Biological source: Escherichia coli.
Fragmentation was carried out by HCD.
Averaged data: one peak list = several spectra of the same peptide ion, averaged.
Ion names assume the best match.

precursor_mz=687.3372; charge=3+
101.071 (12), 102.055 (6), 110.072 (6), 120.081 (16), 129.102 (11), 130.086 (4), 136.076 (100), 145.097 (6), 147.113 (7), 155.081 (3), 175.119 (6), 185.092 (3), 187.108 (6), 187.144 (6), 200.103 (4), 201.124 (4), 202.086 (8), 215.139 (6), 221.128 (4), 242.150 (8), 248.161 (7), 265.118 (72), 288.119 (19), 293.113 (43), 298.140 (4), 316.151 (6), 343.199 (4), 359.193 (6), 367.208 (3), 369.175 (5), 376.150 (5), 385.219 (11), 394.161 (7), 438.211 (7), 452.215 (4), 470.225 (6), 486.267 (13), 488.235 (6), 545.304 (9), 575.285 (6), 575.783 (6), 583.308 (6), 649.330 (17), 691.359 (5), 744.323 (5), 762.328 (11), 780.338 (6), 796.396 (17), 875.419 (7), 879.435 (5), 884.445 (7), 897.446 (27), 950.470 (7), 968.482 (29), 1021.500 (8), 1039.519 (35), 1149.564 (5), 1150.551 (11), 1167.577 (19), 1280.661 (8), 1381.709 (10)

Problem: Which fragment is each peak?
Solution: {"y1 +K": 147.113, "y2 +T": 248.161, "y3 +H": 385.219, "y4 +T": 486.267, "y5 +Y": 649.330, "y6 +F": 796.396, "y7 +T": 897.446, "y8 +A": 968.482, "y9 +A": 1039.519, "y10 +Q": 1167.577, "y11 +L": 1280.661, "y12 +T": 1381.709, "y12 2+": 691.359, "y16 2+": 884.445, "b2 +YE": 293.113, "b3 +T": 394.161, "b7": 780.338, "y1-H2O": 129.102, "y1-NH3": 130.086, "y3-H2O": 367.208, "y7-H2O": 879.435, "y8-H2O": 950.470, "y10-H2O": 1149.564, "y10-NH3": 1150.551, "y10-H2O 2+": 575.285, "y10-NH3 2+": 575.783, "b3-H2O": 376.150, "b7-H2O": 762.328, "b8-H2O": 875.419, "a2": 265.118, "internal-TL-CO": 187.144, "internal-QA": 200.103, "internal-VT": 201.124, "internal-TL": 215.139, "internal-LQ": 242.150, "internal-TAD": 288.119, "internal-DVT-H2O": 298.140, "internal-DVT": 316.151, "internal-TLQ": 343.199, "imm Q": 101.071, "imm E": 102.055, "imm H": 110.072, "imm F": 120.081, "imm Y": 136.076}

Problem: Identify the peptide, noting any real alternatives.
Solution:
- YETADVTLQAATFYTHTK (99%)